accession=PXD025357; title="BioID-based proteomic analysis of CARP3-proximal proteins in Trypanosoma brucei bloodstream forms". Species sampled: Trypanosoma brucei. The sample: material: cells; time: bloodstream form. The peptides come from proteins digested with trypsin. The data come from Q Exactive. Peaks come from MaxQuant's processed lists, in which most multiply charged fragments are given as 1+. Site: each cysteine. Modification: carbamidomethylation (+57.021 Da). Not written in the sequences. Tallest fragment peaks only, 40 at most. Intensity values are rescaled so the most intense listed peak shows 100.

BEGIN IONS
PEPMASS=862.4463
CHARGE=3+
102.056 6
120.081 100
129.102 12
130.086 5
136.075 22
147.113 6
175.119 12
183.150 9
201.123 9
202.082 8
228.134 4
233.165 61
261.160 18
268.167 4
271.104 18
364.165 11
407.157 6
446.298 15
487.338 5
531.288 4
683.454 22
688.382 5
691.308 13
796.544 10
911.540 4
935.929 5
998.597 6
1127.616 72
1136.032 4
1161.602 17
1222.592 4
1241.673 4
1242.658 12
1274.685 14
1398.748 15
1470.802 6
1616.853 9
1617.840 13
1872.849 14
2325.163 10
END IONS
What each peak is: 102.056 (imm E); 120.081 (imm F); 136.075 (imm Y); 175.119 (y1); 201.123 (LS internal); 228.134 (GAV internal); 233.165 (a2); 261.160 (b2); 268.167 (PVA internal); 487.338 (y4); 683.454 (y6); 796.544 (y7); 998.597 (y9); 1242.658 (y11); 1398.748 (y13); 1616.853 (y15); 2325.163 (y23)
Candidates:
- FLSSGSYGAVFAGVDESDLPVAIKR - 90%
Calculated monoisotopic mass: 2584.3173 Da
Share of listed intensity explained: 55%
Bonds covered: 9 of 24
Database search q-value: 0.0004
Protein match: Mitogen-activated protein kinase, putative (Tb08.10J17.560, Q580Z7)
Position in protein: 28-52
Organism: Trypanosoma brucei
Measured neutral mass: 2584.317 Da